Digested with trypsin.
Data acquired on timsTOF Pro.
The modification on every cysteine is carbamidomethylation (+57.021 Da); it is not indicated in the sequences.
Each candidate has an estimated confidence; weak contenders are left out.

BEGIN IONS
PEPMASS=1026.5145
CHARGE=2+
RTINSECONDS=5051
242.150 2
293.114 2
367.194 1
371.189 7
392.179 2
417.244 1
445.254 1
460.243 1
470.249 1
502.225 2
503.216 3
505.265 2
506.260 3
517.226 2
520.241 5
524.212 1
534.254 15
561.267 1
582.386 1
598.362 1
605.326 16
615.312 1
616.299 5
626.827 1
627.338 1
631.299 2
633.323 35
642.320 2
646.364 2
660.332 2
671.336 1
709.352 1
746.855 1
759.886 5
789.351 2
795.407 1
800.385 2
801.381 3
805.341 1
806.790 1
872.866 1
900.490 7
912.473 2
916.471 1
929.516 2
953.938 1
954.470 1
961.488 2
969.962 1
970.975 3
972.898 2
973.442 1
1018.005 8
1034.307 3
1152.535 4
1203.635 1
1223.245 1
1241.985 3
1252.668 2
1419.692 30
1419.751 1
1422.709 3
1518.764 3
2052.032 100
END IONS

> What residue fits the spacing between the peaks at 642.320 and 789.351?
That is a gap of 147.031, so it matches methionine (M) with oxidation (residue mass 147.035).

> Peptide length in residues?
17 residues in total.

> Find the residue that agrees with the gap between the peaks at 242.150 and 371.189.
The difference is 129.039, which corresponds to glutamate (E), residue mass 129.043.

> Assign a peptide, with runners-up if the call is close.
1. IQEYVPGISYIM(+15.99)GFYQK (confident)

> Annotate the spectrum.
b5: 633.323
y12: 1419.692
a5: 605.326
b4: 534.254
p-NH3²⁺: 1018.005
b3: 371.189
b8: 900.490
b5-NH3: 616.299
int(QEYV): 520.241
y13²⁺: 759.886
y9: 1152.535
y13: 1518.764
a4: 506.260
y6: 789.351
b2: 242.150
y5: 642.320
int(EYV): 392.179
b4-NH3: 517.226
b5-H2O: 615.312
y16²⁺: 969.962